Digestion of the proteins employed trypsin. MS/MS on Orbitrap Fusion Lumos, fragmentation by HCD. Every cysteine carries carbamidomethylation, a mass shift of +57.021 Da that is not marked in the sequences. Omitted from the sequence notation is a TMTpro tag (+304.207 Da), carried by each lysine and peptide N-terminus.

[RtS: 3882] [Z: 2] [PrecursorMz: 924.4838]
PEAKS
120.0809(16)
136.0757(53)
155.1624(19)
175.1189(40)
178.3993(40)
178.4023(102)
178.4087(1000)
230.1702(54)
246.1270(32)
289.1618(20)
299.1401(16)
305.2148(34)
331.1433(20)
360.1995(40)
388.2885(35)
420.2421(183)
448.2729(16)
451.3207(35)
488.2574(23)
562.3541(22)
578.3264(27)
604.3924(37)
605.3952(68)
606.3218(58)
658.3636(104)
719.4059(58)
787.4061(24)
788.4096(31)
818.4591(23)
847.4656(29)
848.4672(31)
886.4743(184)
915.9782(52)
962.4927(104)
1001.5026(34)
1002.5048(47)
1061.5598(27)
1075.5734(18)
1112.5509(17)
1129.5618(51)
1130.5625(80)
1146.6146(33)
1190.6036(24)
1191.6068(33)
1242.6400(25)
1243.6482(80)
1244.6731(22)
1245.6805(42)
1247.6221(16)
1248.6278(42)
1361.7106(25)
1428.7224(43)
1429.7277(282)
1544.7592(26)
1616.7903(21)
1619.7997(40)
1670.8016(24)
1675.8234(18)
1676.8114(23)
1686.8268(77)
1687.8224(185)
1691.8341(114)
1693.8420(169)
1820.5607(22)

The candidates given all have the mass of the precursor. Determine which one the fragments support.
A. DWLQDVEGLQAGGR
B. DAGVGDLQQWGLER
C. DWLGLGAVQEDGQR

The answer is A. The b and y ions that match come to 19 for A, 4 for B and 9 for C.

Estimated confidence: confident
Peak assignments:
* 886.4743 = y9
* 420.2421 = b1
* 962.4927 = b5
* 658.3636 = y7
* 606.3218 = b2
* 719.4059 = b3
* 915.9782 = prec-NH3(2+)
* 1129.5618 = y11
* 1428.7224 = y13
* 360.1995 = y4
* 175.1189 = y1
* 1001.5026 = y10
* 305.2148 = intact tag
* 1191.6068 = b7 iso1
* 848.4672 = b4 iso1
* 847.4656 = b4
* 578.3264 = a2
* 1061.5598 = b6
* 1242.6400 = y12
* 1190.6036 = b7
* 787.4061 = y8
* 488.2574 = y5
* 289.1618 = y3
* 1247.6221 = b8